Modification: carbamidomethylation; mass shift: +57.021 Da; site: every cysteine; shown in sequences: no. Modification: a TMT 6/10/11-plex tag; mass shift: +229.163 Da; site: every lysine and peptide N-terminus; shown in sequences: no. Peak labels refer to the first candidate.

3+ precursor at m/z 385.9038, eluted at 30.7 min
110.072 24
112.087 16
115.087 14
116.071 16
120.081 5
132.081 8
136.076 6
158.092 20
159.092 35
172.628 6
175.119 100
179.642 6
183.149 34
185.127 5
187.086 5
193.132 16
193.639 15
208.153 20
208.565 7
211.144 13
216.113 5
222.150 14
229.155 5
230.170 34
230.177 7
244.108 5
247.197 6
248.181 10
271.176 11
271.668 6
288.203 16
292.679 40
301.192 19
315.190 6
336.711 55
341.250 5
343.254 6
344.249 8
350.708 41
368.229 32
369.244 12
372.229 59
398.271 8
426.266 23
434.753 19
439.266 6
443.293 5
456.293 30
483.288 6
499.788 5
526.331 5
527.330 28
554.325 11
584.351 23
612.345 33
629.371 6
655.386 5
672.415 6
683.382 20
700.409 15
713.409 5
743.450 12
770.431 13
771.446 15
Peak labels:
m/z 175.119: y1 +R
m/z 288.203: y2 +I
m/z 193.132: y3++ +P
m/z 456.293: y4 +A
m/z 527.330: y5 +A
m/z 713.409: y6 +W
m/z 770.431: y7 +G
m/z 193.639: b1++ +R
m/z 443.293: b2 +G
m/z 222.150: b2++
m/z 629.371: b3 +W
m/z 315.190: b3++
m/z 700.409: b4 +A
m/z 350.708: b4++
m/z 771.446: b5 +A
m/z 434.753: b6++ +P
m/z 158.092: y1-NH3
m/z 271.176: y2-NH3
m/z 368.229: y3-NH3
m/z 439.266: y4-NH3
m/z 426.266: b2-NH3
m/z 612.345: b3-NH3
m/z 683.382: b4-NH3
m/z 672.415: a4
m/z 743.450: a5
m/z 183.149: internal PI-CO
m/z 211.144: internal PI
m/z 216.113: internal GW-CO
m/z 244.108: internal GW
m/z 112.087: imm(R-NH3)
m/z 159.092: imm(W)
m/z 230.170: intact tag
Candidate: RGWAAPIR - 0.99
Theoretical neutral mass: 1154.6876 Da | Mass error: +1.7 ppm | Explained intensity: 61% | Backbone bonds with an ion: 7 of 7 | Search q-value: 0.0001 | Protein: Haloacid dehalogenase-like hydrolase domain-containing 5 (HDHD5, Q9BXW7) | Location: 299-306 | Species: Homo sapiens | Measured neutral mass: 1154.690 Da

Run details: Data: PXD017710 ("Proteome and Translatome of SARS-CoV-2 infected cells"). The specimen is from Homo sapiens. Experimental condition: run type: fraction series; material: cells; fraction: 8. Protease: trypsin. Instrument: Q Exactive HF (fragmentation by HCD).